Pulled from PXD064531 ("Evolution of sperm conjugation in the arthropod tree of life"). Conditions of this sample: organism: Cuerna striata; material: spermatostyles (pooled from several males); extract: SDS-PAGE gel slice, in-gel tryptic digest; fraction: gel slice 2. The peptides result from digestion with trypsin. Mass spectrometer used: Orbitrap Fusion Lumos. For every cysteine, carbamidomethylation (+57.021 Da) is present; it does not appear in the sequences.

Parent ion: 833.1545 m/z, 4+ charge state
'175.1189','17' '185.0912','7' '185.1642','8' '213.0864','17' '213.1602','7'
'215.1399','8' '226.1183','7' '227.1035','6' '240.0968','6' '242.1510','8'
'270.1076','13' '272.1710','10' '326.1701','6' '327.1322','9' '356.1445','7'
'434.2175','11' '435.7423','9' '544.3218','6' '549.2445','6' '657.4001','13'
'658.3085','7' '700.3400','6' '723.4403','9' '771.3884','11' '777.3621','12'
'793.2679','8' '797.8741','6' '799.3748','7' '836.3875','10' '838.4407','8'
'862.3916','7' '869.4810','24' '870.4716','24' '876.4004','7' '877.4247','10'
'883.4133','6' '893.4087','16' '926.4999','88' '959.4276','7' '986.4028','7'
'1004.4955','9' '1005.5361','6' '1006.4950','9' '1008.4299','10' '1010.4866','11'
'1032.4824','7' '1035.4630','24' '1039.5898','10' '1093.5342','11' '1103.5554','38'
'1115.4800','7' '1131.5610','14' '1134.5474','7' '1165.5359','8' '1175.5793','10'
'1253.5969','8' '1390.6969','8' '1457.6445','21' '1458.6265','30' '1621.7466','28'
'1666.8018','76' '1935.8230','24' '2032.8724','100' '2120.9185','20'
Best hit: IVKPDVAM[+15.9949]IQVSPPDEHGFCSLGTSVDCVR
Probability: 99%
Modified residues: oxidation on M8
Error: -0.0 ppm
Bond coverage: 15 of 29
Protein: Acetyl-CoA hydrolase/transferase N-terminal domain-containing protein (g.36013, A0A1B6F135)
Location: 159-188
Measured neutral mass: 3328.589 Da
Residues the ladder does not order: I1-V2, K3-A7, I9-S12, P14-D15, G18-C20, T24-V26, C28-V29
Labelled peaks:
175.12  y1
185.16  a2
213.16  b2
434.22  y3
435.74  b8^2
549.24  y4
723.44  b7
797.87  y14^2
836.39  y7
862.39  y15^2
870.47  b8
876.40  y8-NH3
893.41  y8
959.43  y17-H2O^2
1006.50  y9
1008.43  y18-NH3^2
1093.53  y10
1457.64  y13
1935.82  y17
2032.87  y18